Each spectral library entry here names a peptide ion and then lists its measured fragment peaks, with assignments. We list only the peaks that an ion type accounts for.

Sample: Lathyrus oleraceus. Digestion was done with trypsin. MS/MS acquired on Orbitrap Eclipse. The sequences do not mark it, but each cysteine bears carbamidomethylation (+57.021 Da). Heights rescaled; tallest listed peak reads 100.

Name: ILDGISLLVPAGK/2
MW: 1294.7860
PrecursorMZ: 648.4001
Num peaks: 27
129.102 15 y1-H2O
147.113 4 y1
199.180 45 a2
201.123 3 internal IS
204.134 9 y2
226.119 2 internal PAG
227.175 14 b2
229.118 2 internal LD
258.145 4 y3-NH3
275.172 4 y3
286.140 12 internal LDG
314.208 8 a3
342.203 7 b3
354.214 7 y4-H2O
371.229 8 a4
372.225 100 y4
399.225 15 b4
413.277 3 internal SLLV
471.294 14 y5
571.344 3 a6
581.331 4 b6-H2O
584.379 8 y6
599.340 9 b6
697.461 5 y7
784.493 22 y8
954.597 3 y10
1069.623 8 y11
ID confidence: 0.99

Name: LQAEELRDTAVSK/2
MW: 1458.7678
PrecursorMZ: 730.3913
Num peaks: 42
129.102 25 y1-H2O
130.086 15 y1-NH3
147.113 25 y1
216.134 21 y2-H2O
225.123 17 b2-NH3
234.145 100 y2
242.150 50 b2
313.188 12 b3
333.214 18 y3
404.251 6 y4
442.231 4 b4
505.299 20 y5
519.765 6 b9-H2O 2+
528.771 11 b9 2+
555.285 7 b10-H2O 2+
564.289 10 b10 2+
609.821 22 y11 2+
620.324 4 y6
664.844 12 y12-H2O 2+
665.337 13 y12-NH3 2+
673.849 34 y12 2+
721.386 25 parent-H2O 2+
721.879 4 parent-NH3 2+
776.426 9 y7
840.456 6 b7
889.509 16 y8
955.483 27 b8
1000.538 3 y9-H2O
1018.551 18 y9
1028.534 3 a9
1056.530 10 b9
1099.573 15 a10
1127.568 58 b10
1129.582 5 y10-H2O
1147.593 24 y10
1198.640 48 a11
1200.613 12 y11-H2O
1218.630 92 y11
1226.636 86 b11
1285.671 6 a12
1295.654 6 b12-H2O
1313.666 21 b12
ID confidence: 0.99

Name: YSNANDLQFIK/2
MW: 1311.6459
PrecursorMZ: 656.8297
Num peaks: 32
120.080 7 imm(F)
129.101 7 y1-H2O
130.085 8 y1-NH3
136.075 100 imm(Y)
147.112 15 y1
158.092 9 internal NA-CO
186.088 3 internal NA
202.082 5 internal SN
223.107 28 a2
242.150 3 internal LQ
251.102 10 b2
260.196 8 y2
301.115 3 internal AND
343.162 3 internal NDL
347.136 6 b3-H2O
357.177 4 internal DLQ
365.144 7 b3
389.217 5 internal LQF
407.264 20 y3
436.184 5 b4
471.219 4 internal NDLQ
504.246 4 internal DLQF
518.297 6 y4-NH3
535.323 13 y4
648.406 15 y5
763.434 16 y6
877.477 32 y7
948.513 23 y8
1045.527 4 y9-NH3
1062.557 24 y9
1132.562 6 y10-NH3
1149.588 16 y10
ID confidence: 0.99

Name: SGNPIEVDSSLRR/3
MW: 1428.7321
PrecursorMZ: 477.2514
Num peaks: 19
117.065 5 a2
145.060 4 b2
175.118 13 y1
309.687 16 y5 2+
340.187 4 internal PIE
367.200 7 y6 2+
391.219 17 y10 3+
416.735 11 y7 2+
472.250 9 y8-H2O 2+
481.257 32 y8 2+
537.799 27 y9 2+
554.280 4 internal PIEVD
577.316 4 y10-H2O 2+
577.812 4 y10-NH3 2+
586.326 100 y10 2+
618.368 6 y5
643.345 9 y11 2+
671.856 7 y12 2+
944.474 5 y8-NH3
ID confidence: 0.99

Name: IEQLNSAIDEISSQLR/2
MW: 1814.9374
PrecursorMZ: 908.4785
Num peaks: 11
175.118 20 y1
215.139 23 a2
243.135 24 b2
371.193 72 b3
590.325 29 y5
832.452 41 y7
947.484 100 y8
1060.566 83 y9
1131.599 58 y10
1332.674 66 y12
1445.758 32 y13
ID confidence: 0.99